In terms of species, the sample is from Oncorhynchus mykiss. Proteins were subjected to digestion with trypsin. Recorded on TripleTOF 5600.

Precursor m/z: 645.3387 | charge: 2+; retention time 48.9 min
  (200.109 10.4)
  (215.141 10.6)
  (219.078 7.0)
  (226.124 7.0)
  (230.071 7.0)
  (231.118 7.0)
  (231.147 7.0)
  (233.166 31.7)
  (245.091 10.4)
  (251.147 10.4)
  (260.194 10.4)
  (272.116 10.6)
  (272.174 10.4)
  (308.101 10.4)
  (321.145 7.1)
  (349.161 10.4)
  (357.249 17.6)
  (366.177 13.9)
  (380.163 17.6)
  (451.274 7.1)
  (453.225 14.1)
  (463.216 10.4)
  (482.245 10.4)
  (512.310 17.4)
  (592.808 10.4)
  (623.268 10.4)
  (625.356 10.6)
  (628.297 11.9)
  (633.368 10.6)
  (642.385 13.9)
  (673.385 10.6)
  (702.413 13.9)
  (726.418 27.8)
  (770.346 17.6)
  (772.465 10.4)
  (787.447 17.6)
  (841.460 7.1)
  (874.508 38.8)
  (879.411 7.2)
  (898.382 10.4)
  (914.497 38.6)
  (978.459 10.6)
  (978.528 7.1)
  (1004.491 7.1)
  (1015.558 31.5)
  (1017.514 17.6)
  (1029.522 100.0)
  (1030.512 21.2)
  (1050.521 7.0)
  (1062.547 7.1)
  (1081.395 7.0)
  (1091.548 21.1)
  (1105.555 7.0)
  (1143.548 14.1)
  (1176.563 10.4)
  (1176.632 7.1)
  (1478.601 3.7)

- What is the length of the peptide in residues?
  11 amino acid residues.

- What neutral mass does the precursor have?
  1288.663 Da = 2 × (m/z − 1.00728).

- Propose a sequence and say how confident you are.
  LFDSTTLDHIK [99%]

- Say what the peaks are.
  233.17 -> a2 | 260.19 -> y2 | 366.18 -> internal-LDH | 463.22 -> b4 | 625.36 -> y5 | 726.42 -> y6 | 914.50 -> y8 | 1029.52 -> y9 | 1143.55 -> b10 | 1176.56 -> y10